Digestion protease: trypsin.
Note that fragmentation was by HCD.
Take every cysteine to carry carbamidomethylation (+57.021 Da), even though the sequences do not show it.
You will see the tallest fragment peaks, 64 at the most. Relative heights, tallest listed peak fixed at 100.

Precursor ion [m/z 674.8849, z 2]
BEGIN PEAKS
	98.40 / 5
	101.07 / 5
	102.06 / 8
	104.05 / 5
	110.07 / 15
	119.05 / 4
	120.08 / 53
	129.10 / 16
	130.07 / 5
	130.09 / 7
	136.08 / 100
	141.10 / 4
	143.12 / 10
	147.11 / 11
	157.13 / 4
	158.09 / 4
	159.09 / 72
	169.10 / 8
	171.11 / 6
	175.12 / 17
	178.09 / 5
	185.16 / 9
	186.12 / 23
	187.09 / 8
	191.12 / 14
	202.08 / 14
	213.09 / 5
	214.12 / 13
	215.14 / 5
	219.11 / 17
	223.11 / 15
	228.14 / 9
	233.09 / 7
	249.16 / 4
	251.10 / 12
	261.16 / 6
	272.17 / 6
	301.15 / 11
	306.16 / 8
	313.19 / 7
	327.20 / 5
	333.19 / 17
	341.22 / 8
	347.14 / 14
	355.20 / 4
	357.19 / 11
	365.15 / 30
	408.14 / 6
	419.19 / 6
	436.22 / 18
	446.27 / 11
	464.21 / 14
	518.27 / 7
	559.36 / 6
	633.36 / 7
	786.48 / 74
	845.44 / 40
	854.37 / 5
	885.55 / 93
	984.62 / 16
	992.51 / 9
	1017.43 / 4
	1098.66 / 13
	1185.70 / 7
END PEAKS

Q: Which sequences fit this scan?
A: YSNVVINLIGTR 0.99

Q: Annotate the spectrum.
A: imm Y 136.08, int. IG-CO 143.12, y1-NH3 158.09, int. IG 171.11, y1 175.12, int. NV-CO 186.12, int. SN 202.08, int. NV 214.12, a2 223.11, int. IN 228.14, b2-H2O 233.09, b2 251.10, int. SNV 301.15, int. NVV 313.19, int. VIN 327.20, y3 333.19, int. INL 341.22, b3-H2O 347.14, b3 365.15, a4 436.22, y4 446.27, b4 464.21, y5 559.36, y7 786.48, y8 885.55, y9 984.62, y10 1098.66, y11 1185.70

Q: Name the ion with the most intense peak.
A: The ion imm Y accounts for m/z 136.08: the immonium ion of tyrosine.